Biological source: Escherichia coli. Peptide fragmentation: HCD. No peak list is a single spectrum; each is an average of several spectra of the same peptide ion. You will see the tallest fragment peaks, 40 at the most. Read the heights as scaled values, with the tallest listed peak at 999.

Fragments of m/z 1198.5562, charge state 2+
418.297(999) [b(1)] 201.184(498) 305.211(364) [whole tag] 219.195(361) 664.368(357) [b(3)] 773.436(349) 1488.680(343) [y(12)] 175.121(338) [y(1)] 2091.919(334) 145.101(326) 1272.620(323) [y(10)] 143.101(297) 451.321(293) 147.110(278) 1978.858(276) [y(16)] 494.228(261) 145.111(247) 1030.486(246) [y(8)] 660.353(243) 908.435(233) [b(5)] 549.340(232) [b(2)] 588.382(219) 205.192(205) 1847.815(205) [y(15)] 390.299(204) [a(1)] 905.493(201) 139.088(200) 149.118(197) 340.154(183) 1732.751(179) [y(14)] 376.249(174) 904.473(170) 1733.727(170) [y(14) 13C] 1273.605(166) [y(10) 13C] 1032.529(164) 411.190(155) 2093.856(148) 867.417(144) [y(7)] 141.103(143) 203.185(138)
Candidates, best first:
* [iTRAQ8plex]-LMDEDTDEIYFTNVAC[Carbamidomethyl]R 0.99
Mods: an iTRAQ 8-plex tag on the N-terminus and carbamidomethylation on C16; Share of listed intensity explained: 45%; From protein: UPF0260 protein YcgN (ycgN, P0A8L5); Position in protein: 40-56; Protein's organism: Escherichia coli